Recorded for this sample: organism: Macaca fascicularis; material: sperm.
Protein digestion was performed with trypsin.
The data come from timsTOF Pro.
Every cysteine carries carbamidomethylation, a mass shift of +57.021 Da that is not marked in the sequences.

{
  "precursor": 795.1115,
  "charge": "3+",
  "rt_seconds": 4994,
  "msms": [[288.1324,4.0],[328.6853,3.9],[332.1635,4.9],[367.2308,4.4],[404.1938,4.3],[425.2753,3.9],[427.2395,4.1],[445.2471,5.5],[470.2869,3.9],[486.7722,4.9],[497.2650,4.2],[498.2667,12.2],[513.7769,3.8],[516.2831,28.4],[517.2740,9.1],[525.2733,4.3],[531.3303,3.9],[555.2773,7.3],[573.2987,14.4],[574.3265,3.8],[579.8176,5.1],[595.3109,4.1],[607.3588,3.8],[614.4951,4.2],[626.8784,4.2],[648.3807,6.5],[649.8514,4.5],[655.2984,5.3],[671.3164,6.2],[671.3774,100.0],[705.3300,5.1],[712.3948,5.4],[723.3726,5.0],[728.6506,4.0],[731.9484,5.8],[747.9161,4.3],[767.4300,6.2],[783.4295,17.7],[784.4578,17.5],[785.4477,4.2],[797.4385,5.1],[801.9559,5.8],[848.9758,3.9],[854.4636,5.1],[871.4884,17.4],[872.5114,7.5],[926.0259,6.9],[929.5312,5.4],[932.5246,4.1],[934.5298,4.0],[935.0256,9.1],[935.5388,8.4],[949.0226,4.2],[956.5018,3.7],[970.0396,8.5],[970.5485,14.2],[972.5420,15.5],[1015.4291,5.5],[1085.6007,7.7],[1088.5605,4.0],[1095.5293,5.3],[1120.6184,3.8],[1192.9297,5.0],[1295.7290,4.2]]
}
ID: VMTIAPGLFGTPLLTSLPEK(+43.01)VR
Estimated confidence: about even, 40%
Not ruled out: something else, about even, 60%
Neutral mass: 2382.313 Da
Fragment assignments: 332.1635 -> b3, 425.2753 -> int(TPLL), 427.2395 -> b4-H2O, 445.2471 -> b4, 486.7722 -> y8²⁺, 497.2650 -> int(PEK(+43.01)V), 498.2667 -> b5-H2O, 516.2831 -> b5, 573.2987 -> int(PGLFGT), 574.3265 -> y4, 595.3109 -> b6-H2O, 648.3807 -> y11²⁺, 671.3774 -> y5, 767.4300 -> y6-NH3, 783.4295 -> b8, 784.4578 -> y6, 848.9758 -> y15-NH3²⁺, 854.4636 -> y7-NH3, 871.4884 -> y7, 926.0259 -> y17-NH3²⁺, 934.5298 -> y17²⁺, 970.0396 -> y18²⁺, 970.5485 -> y18²⁺ 13C, 972.5420 -> y8, 1085.6007 -> y9, 1088.5605 -> b11